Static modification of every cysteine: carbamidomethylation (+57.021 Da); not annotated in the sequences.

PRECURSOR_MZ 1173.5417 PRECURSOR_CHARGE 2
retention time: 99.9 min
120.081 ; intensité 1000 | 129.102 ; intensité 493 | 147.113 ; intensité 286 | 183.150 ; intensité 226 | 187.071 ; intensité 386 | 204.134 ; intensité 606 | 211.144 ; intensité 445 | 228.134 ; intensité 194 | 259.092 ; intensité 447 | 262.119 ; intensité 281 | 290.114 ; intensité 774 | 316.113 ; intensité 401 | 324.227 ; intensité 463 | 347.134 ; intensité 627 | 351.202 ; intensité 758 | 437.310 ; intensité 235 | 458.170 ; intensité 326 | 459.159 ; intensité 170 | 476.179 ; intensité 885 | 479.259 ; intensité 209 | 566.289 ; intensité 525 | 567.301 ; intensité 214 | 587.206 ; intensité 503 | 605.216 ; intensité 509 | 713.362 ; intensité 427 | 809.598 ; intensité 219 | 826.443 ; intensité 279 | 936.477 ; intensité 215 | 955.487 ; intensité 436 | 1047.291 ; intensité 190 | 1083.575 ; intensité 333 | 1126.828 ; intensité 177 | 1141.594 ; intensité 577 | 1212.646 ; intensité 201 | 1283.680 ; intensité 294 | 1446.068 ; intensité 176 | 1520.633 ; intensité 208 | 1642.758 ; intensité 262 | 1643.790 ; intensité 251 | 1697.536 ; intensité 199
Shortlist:
#1 (+27.99)-NFGEEVDDESLKELFSQFGK	0.90
Mods: formylation on the N-terminus
Matched intensity: 72%
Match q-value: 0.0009
From protein: Polyadenylate-binding protein 4 (PABPC4, Q13310)
Residues: 197-216
Fragment assignments:
120.081 ; intensité 1000 [immonium F] | 129.102 ; intensité 493 [y1-18] | 147.113 ; intensité 286 [y1] | 183.150 ; intensité 226 [?] | 187.071 ; intensité 386 [internal GE] | 204.134 ; intensité 606 [y2] | 211.144 ; intensité 445 [?] | 228.134 ; intensité 194 [?] | 259.092 ; intensité 447 [internal EE] | 262.119 ; intensité 281 [a2] | 290.114 ; intensité 774 [b2] | 316.113 ; intensité 401 [internal GEE] | 324.227 ; intensité 463 [?] | 347.134 ; intensité 627 [b3] | 351.202 ; intensité 758 [y3] | 437.310 ; intensité 235 [?] | 458.170 ; intensité 326 [b4-18] | 459.159 ; intensité 170 [b4-17] | 476.179 ; intensité 885 [b4] | 479.259 ; intensité 209 [y4] | 566.289 ; intensité 525 [y5] | 567.301 ; intensité 214 [?] | 587.206 ; intensité 503 [b5-18] | 605.216 ; intensité 509 [b5] | 713.362 ; intensité 427 [y6] | 809.598 ; intensité 219 [?] | 826.443 ; intensité 279 [y7] | 936.477 ; intensité 215 [?] | 955.487 ; intensité 436 [y8] | 1047.291 ; intensité 190 [?] | 1083.575 ; intensité 333 [y9] | 1126.828 ; intensité 177 [?] | 1141.594 ; intensité 577 [?] | 1212.646 ; intensité 201 [?] | 1283.680 ; intensité 294 [y11] | 1446.068 ; intensité 176 [?] | 1520.633 ; intensité 208 [b13] | 1642.758 ; intensité 262 [?] | 1643.790 ; intensité 251 [?] | 1697.536 ; intensité 199 [?]

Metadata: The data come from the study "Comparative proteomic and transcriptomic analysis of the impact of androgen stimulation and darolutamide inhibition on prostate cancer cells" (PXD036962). The sample material stems from Homo sapiens. Recorded for this sample: strain: VCaP; material: prostate cancer cell line. The peptides result from digestion with trypsin. Which instrument and fragmentation? Q Exactive Plus and HCD.